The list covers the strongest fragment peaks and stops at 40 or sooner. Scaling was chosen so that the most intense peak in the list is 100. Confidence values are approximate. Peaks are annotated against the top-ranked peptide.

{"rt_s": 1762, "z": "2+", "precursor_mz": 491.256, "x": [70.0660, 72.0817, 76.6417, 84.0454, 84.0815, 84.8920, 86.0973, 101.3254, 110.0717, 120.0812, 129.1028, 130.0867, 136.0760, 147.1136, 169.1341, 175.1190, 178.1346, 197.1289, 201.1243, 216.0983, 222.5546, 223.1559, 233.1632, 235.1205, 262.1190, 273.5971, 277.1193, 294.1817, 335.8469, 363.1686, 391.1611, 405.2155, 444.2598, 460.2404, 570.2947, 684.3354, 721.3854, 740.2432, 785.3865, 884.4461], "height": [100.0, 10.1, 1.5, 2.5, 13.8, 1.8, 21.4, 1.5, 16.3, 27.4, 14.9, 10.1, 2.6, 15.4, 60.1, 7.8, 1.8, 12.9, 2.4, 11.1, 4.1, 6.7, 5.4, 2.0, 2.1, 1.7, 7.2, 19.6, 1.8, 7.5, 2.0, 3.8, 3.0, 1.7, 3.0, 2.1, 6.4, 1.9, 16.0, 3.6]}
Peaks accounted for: {"y1+ +K": 147.1136, "y2+ +F": 294.1817, "y4+ +FE": 570.2947, "y5+ +N": 684.3354, "y6+ +T": 785.3865, "y7+ +V": 884.4461, "b2+ +PV": 197.1289, "y1-H2O+": 129.1028, "y1-NH3+": 130.0867, "y3-H2O+": 405.2155, "a2+": 169.1341, "int VT": 201.1243, "int TN": 216.0983, "int NF": 262.1190, "int FE": 277.1193, "int TNF": 363.1686, "int NFE": 391.1611, "imm. P": 70.0660, "imm. V": 72.0817, "imm. E-H2O": 84.0454, "imm. K-NH3": 84.0815, "imm. F": 120.0812}
Top hit: PVTNFEFK (prob. 0.99)
Calculated mass: 980.4967 Da
Bonds covered: 6 of 7
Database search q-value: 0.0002
Protein's organism: Sordaria macrospora

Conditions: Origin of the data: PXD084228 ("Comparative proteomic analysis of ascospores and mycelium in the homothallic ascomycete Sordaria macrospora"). The sample derives from Sordaria macrospora. Mycelium (liquid SWG, 4 days) or ascospores (solid SWG, 9-12 days) ground in liquid nitrogen, lysed; 12% SDS-PAGE lanes cut into 6 slices, in-gel digestion, C18 STAGE tips; nanoLC C18 on Q Exactive HF, data-dependent top-10 HCD. The peptides come from proteins digested with trypsin. Fragmentation was carried out by HCD, with Q Exactive HF as the instrument.